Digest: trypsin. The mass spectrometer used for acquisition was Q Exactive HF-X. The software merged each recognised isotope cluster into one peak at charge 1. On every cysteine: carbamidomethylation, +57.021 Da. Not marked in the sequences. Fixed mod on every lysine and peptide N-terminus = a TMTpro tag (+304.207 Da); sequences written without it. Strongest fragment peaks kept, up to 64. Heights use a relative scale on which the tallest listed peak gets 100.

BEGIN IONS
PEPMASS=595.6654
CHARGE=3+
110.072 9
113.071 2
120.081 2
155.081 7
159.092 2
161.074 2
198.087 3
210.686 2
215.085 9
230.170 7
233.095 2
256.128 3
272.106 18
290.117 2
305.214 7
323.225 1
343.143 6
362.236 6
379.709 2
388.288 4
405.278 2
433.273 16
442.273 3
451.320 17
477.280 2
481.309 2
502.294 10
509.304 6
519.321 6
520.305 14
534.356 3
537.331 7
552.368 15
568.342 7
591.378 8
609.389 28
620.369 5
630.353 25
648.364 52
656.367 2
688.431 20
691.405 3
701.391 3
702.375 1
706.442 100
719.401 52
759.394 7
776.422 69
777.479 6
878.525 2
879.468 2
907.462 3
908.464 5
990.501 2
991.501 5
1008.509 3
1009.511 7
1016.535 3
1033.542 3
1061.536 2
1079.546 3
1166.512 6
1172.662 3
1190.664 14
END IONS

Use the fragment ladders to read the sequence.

A neutral mass of 1783.974 Da follows from the precursor at m/z 595.6654 with charge 3+.

y series from the C-terminal end, starting value H2O + H+ (19.018):
y1 451.320: +432.302 = K(+304.21)
y2 552.368: +101.048 = T
y3 609.389: +57.021 = G
y4 706.442: +97.053 = P
y5 777.479: +71.037 = A
y6 878.525: +101.046 = T
Interval from the last y ion to the full peptide (MH+): 906.46 = a gap, not read here

b ladder, read from the N-terminal end, beginning with a proton (1.007):
b1 362.236: +361.229 = G with the terminal +304.21
b2 433.273: +71.037 = A
b3 520.305: +87.032 = S
b4 648.364: +128.059 = Q
b5 719.401: +71.037 = A
b6 776.422: +57.021 = G
b7 907.462: +131.040 = M
b8 1008.509: +101.047 = T
b9 1079.546: +71.037 = A

The peptide in the match is GASQAGMTAPGTK, at 1783.975 Da by calculation.

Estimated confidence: 0.99
Peaks accounted for: internal PG = 155.081, internal MT-H2O = 215.085, internal MT = 233.095, internal PGT = 256.128, internal GMT-H2O = 272.106, internal GMT = 290.117, whole tag = 305.214, b1 = 362.236, a2 = 405.278, b2 = 433.273, y1 = 451.320, b3-H2O = 502.294, b3 = 520.305, y2-H2O = 534.356, y2 = 552.368, y3-H2O = 591.378, y3 = 609.389, a4 = 620.369, b4-H2O = 630.353, b4 = 648.364, y4-H2O = 688.431, a5 = 691.405, b5-H2O = 701.391, b5-NH3 = 702.375, y4 = 706.442, b5 = 719.401, b6-NH3 = 759.394, b6 = 776.422, y5 = 777.479, y6 = 878.525, a7 = 879.468, b7 = 907.462, b8-H2O = 990.501, b8 = 1008.509, b9-H2O = 1061.536, b9 = 1079.546